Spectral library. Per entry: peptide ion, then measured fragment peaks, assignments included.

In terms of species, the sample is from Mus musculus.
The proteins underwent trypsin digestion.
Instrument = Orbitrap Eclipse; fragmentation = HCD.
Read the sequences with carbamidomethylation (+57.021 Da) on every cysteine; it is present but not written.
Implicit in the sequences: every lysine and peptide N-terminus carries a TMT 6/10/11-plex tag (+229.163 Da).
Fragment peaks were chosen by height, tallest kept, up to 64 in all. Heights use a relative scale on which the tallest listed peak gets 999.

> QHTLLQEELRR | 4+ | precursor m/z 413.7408
<pre>
926.502 | 73 <y7-NH3>
813.419 | 148 <y6-NH3>
796.394 | 93
787.429 | 75
770.414 | 65
685.361 | 167 <y5-NH3>
674.345 | 77
656.335 | 65
642.355 | 57
596.335 | 55 <b3>
578.324 | 53 <b3-H2O>
556.319 | 115 <y4-NH3>
552.308 | 75
546.287 | 63
538.309 | 55
528.811 | 81 <y8^2>
528.277 | 48 <EELR internal>
495.287 | 297 <b2>
472.269 | 225 <y7^2>
467.292 | 159 <a2>
427.277 | 160 <y3-NH3>
417.245 | 47
415.727 | 108 <y6^2>
407.214 | 74 <y6-NH3^2>
406.722 | 52 <y6-H2O^2>
398.209 | 65
358.228 | 999 <b1>
346.208 | 102 <b4-H2O^2>
332.210 | 539
330.234 | 539 <a1>
323.697 | 49
314.193 | 118 <y2-NH3>
298.671 | 145 <b3^2>
297.167 | 88
289.666 | 219 <b3-H2O^2>
288.203 | 94
287.177 | 68 <y4^2>
284.674 | 64
276.658 | 82
275.668 | 217
258.108 | 53 <QE internal>
253.166 | 104
248.147 | 203 <b2^2>
247.197 | 185
242.150 | 93 <LQ internal>
241.082 | 95
234.150 | 789
230.170 | 571 <tag ion>
225.637 | 420
225.123 | 51
222.655 | 190 <y3^2>
221.103 | 80
215.139 | 97 <TL internal>
199.180 | 95
197.128 | 83 <TL-H2O internal>
187.144 | 325 <TL-CO internal>
176.160 | 74
176.082 | 60
175.119 | 585 <y1>
173.149 | 85
158.092 | 93 <y1-NH3>
115.087 | 55
112.087 | 71 <R-NH3 immonium>
110.071 | 969 <H immonium>
</pre>
Posterior probability: 99%

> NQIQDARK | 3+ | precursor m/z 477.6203
<pre>
1122.611 | 93
1120.618 | 88
1116.596 | 106
1114.597 | 78
1103.591 | 29
1099.570 | 28
919.473 | 41
918.474 | 37
916.466 | 46
915.466 | 31
828.442 | 406 <b5>
812.447 | 57
811.416 | 60 <b5-NH3>
756.457 | 35
713.415 | 94 <b4>
701.415 | 103 <y4-NH3>
638.870 | 149
637.366 | 171
636.866 | 101
628.853 | 44
628.353 | 33
603.415 | 44 <y3>
601.347 | 47
586.388 | 111 <y3-NH3>
585.357 | 199 <b3>
557.362 | 96 <a3>
544.325 | 30 <y7^2>
540.335 | 31
537.299 | 175
515.351 | 119 <y2-NH3>
473.329 | 29
472.272 | 681 <b2>
455.246 | 33 <b2-NH3>
449.296 | 127
448.299 | 108
446.288 | 132
445.288 | 100
444.277 | 198 <a2>
431.272 | 37
428.262 | 36
376.276 | 412 <y1>
361.240 | 187
344.213 | 331 <b1>
316.219 | 73 <a1>
313.244 | 29
302.211 | 999 <y3^2>
293.698 | 44 <y3-NH3^2>
270.671 | 58
266.692 | 28 <y2^2>
258.179 | 55 <y2-NH3^2>
248.181 | 29
247.197 | 34
246.156 | 440
237.168 | 32
230.170 | 954 <tag ion>
228.146 | 56 <AR internal>
226.082 | 30
211.119 | 95
188.160 | 63
186.153 | 45
176.160 | 29
175.119 | 45
173.150 | 33
115.087 | 32
</pre>
Posterior probability: 99%

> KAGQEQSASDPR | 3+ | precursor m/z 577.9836
<pre>
1306.655 | 35
1305.655 | 32
1303.647 | 40
1302.645 | 21
1288.635 | 15
1286.625 | 12
1285.629 | 11
972.587 | 29 <b5>
944.592 | 18 <a5>
843.544 | 29 <b4>
815.550 | 14 <a4>
815.461 | 12
730.890 | 105 <b10^2>
722.380 | 27 <b10-NH3^2>
721.885 | 24 <b10-H2O^2>
715.486 | 14 <b3>
673.377 | 22 <b9^2>
664.371 | 10 <b9-H2O^2>
659.379 | 11
658.465 | 11 <b2>
629.861 | 37 <b8^2>
620.856 | 15 <b8-H2O^2>
615.864 | 20
594.342 | 96 <b7^2>
587.428 | 33 <b1>
585.337 | 48 <b7-H2O^2>
580.345 | 44
571.833 | 14
550.827 | 145 <b6^2>
536.829 | 89
529.839 | 20
495.311 | 45
486.797 | 121 <b5^2>
472.800 | 85
433.310 | 13
432.312 | 12
429.302 | 13
422.276 | 53 <b4^2>
408.279 | 61
366.760 | 12
358.247 | 27 <b3^2>
329.736 | 14 <b2^2>
315.739 | 19
294.217 | 15 <b1^2>
280.220 | 23
272.172 | 999 <y2>
255.145 | 104 <y2-NH3>
254.161 | 43 <y2-H2O>
248.181 | 34
247.197 | 14
230.170 | 107 <tag ion>
213.123 | 14
212.139 | 10
195.113 | 13
185.103 | 11
175.119 | 308 <y1>
159.076 | 11 <SA internal>
158.092 | 34 <y1-NH3>
157.108 | 11 <y1-H2O>
140.082 | 31
116.071 | 11
115.087 | 13
112.087 | 11 <R-NH3 immonium>
110.071 | 20
</pre>
Posterior probability: 99%